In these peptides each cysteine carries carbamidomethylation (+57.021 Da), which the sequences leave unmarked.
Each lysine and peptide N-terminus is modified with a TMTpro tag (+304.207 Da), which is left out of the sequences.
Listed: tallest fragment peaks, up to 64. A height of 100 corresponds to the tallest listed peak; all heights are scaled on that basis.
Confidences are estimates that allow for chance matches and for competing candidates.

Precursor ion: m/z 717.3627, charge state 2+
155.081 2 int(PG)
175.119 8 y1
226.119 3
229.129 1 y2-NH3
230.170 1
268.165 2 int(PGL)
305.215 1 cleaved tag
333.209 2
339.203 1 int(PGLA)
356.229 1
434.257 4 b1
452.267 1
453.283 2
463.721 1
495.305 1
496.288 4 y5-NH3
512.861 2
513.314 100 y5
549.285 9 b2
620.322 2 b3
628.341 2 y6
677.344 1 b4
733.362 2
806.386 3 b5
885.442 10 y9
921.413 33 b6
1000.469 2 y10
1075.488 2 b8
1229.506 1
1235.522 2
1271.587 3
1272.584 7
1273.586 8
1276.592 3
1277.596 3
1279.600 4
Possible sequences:
* EN(+0.98)AGEDPGLAR | near certain
Modified residues: deamidation on N2 | Formula: C53[13C]7H97N15[15N]2O23 | Calculated monoisotopic mass: 1432.7119 Da | Precursor mass error: -0.7 ppm | Intensity explained: 80% | Cleavages seen: 8 of 10 | Source protein: Dermcidin (DCD, P81605) | Position in protein: 43-53 | Taxon: Homo sapiens | Observed mass: 1432.711 Da

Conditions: Derived from Mus musculus. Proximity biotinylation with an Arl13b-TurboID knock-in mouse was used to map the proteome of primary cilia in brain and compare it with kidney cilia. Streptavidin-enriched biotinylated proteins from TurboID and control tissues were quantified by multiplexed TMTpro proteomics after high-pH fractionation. Conditions of this sample: extract: streptavidin-enriched biotinylated proteins; fraction: fraction 1. The enzyme used for digestion was trypsin. Peptides were fragmented with HCD.